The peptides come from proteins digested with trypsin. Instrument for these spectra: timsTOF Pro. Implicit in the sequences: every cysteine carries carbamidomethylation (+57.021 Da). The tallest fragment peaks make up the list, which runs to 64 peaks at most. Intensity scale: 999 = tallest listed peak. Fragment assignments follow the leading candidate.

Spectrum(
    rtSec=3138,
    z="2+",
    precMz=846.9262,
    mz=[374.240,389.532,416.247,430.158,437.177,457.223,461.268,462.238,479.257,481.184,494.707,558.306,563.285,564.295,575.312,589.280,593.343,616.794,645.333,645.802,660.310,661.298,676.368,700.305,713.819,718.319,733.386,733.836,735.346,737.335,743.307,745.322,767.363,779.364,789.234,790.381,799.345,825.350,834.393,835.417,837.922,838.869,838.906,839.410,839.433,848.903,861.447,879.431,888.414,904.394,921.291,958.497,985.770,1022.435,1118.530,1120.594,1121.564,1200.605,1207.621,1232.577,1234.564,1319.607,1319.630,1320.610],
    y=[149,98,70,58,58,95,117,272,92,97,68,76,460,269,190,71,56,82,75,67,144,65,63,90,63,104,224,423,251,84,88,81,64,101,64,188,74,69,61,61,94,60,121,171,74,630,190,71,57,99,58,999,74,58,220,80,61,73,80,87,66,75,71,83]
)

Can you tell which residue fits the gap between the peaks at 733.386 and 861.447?
The residue matching the gap of 128.061 is glutamine (Q), residue mass 128.059.

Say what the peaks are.
y3 = 462.238, y4 = 563.285, y5 = 676.368, y6 = 733.386, y7 = 861.447, y8 = 958.497, y9 = 1118.530, y10 = 1232.577, y10²⁺ = 616.794, y11 = 1319.607, y11²⁺ = 660.310, y12²⁺ = 733.836, y13²⁺ = 790.381, b3 = 374.240, b4 = 461.268, b5 = 575.312, b6 = 735.346, b6-NH3 = 718.319, precursor-H2O²⁺ = 837.922, y11 iso1 = 1320.610

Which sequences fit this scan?
* ILFSNCPQGLTTWR (confidence 99%)